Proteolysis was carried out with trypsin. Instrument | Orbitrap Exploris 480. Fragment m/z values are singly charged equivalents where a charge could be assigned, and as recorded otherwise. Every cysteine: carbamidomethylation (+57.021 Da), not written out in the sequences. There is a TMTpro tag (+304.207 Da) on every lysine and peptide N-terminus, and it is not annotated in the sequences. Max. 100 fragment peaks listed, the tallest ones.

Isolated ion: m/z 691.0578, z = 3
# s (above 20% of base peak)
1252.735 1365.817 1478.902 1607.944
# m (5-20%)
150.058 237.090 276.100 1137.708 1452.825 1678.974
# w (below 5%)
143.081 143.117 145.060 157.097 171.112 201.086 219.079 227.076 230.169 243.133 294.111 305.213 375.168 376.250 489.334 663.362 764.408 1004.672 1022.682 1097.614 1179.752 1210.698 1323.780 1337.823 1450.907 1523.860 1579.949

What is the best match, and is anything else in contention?
AITKDDILEAVGAM(ox)
Assignment confidence: 99%
Other candidates: n/a

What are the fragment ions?
int. AV-CO = 143.117 | int. VG = 157.097 | int. AV = 171.112 | int. EA = 201.086 | y_2-H2O = 219.079 | y_2 = 237.090 | int. LE = 243.133 | y_3-H2O = 276.100 | y_3 = 294.111 | intact tag = 305.213 | y_4-H2O = 375.168 | b_1 = 376.250 | b_2 = 489.334 | int. KDD = 663.362 | int. TKDD = 764.408 | b_4-H2O = 1004.672 | b_4 = 1022.682 | b_5 = 1137.708 | b_6 = 1252.735 | a_7 = 1337.823 | b_7 = 1365.817 | a_8 = 1450.907 | b_8 = 1478.902 | a_9 = 1579.949 | b_9 = 1607.944 | b_10 = 1678.974

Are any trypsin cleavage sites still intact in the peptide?
Missed cleavage count: 1; located after K4.

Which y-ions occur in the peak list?
y2 and y3.